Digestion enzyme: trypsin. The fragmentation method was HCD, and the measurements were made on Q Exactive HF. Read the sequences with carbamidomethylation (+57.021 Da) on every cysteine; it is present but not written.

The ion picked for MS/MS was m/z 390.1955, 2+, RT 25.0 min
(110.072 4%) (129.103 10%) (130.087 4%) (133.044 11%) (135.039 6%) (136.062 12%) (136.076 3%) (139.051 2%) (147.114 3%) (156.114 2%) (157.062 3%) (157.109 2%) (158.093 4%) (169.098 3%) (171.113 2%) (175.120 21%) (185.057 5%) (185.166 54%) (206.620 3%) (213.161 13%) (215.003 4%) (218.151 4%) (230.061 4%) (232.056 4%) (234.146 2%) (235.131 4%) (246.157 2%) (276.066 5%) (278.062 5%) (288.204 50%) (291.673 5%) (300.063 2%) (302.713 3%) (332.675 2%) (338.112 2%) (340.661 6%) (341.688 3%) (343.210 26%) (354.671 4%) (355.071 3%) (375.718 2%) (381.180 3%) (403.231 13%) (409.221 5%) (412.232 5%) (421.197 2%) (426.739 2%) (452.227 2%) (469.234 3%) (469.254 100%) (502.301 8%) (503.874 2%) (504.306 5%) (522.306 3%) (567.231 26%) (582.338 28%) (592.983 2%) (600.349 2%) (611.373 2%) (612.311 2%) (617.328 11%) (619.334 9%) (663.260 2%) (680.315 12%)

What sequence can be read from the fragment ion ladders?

For the precursor at m/z 390.1955 in charge state 2+, the neutral mass is 778.376 Da.

y series, read from the C-terminus, beginning at water plus a proton (19.018):
y1 175.120: +156.102 = R
y2 246.157: +71.037 = A
y3 343.210: +97.053 = P
y? 567.231: +224.021 = a stretch of undetermined residues
y? 680.315: +113.084 = L/I
Remaining mass between the last y ion and MH+: 99.07 = V

What the steps support is VL[224.021]PAR; they leave the rest open. Each L may be isoleucine.

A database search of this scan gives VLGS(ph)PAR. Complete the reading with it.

- GS(ph): calculated 224.020, observed 224.021
The peptide's calculated mass is 778.374 Da.

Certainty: 99%
Fragment ions:
469.254  y5-H3PO4
185.166  a2
582.338  y6-H3PO4
343.210  y3
567.231  y5
175.120  y1
213.161  b2
680.315  y6
340.661  y6^2
412.232  y4-H3PO4
291.673  y6-H3PO4^2
235.131  y5-H3PO4^2
158.093  y1-NH3
206.620  y4-H3PO4^2
169.098  int. PA
246.157  y2
171.113  int. LG
157.109  y1-H2O
338.112  int. LGS(ph)